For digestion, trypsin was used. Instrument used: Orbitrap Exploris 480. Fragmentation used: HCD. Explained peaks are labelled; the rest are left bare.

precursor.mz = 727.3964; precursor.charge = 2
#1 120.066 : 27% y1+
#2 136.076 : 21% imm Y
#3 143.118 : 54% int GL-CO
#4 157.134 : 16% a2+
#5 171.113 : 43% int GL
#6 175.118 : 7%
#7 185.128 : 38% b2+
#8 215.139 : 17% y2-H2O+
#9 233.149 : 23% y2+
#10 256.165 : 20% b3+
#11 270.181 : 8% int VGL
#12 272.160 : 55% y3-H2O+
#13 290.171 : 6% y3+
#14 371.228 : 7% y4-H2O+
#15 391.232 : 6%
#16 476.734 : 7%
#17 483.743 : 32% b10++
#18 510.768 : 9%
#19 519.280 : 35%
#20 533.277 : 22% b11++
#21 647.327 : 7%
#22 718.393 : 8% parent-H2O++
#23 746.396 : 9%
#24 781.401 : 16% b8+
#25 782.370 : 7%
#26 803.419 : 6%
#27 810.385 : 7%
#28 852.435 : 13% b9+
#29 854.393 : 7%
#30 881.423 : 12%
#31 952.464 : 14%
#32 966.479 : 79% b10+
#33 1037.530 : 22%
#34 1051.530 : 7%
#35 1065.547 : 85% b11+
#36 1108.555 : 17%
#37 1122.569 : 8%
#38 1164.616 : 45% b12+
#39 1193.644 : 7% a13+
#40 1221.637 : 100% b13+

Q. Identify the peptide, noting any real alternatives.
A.
* IAAYGPHAANVVGLT 99%

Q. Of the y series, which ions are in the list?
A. y1, y2 and y3.

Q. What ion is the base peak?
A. The m/z 1221.637 peak is b13+, meaning the first 13 residues (IAAYGPHAANVVG), charge 1+.

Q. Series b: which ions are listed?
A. b2, b3, b8, b9, b10, b11, b12 and b13.

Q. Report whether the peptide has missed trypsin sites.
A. No missed sites.